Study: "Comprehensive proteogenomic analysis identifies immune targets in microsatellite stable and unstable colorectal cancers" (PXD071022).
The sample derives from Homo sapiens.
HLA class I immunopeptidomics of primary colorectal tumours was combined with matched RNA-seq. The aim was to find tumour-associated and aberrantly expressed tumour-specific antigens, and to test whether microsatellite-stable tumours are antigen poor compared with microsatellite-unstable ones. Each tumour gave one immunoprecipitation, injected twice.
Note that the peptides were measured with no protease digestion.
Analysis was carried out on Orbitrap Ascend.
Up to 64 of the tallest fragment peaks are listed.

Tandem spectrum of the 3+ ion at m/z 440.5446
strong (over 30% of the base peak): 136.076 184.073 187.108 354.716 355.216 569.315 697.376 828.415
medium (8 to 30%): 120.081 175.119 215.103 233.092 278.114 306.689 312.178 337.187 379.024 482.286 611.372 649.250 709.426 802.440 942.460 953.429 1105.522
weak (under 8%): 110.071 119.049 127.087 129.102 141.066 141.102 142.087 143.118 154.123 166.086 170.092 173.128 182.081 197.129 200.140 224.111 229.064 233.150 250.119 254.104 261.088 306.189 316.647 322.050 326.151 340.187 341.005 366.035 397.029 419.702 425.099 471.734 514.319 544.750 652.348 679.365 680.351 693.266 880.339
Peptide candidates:
* DVYNMQSGIHR (secure, 99%)
Modifications: none
Theoretical neutral mass: 1318.6088 Da
Explained intensity: 51%
Backbone bonds with an ion: 8 of 10
Measured neutral mass: 1318.612 Da
Peak identities: y1 = 175.119 | y2 = 312.178 | y4 = 482.286 | y5 = 569.315 | y6 = 697.376 | y7 = 828.415 | y8 = 942.460 | y8^2 = 471.734 | y9 = 1105.522 | b2 = 215.103 | y6-H2O = 679.365 | y6-NH3 = 680.351 | y6-H2O^2 = 340.187 | y9-NH3^2 = 544.750 | a2 = 187.108 | internal YN-CO = 250.119 | internal YN = 278.114 | imm(H) = 110.071 | imm(Y) = 136.076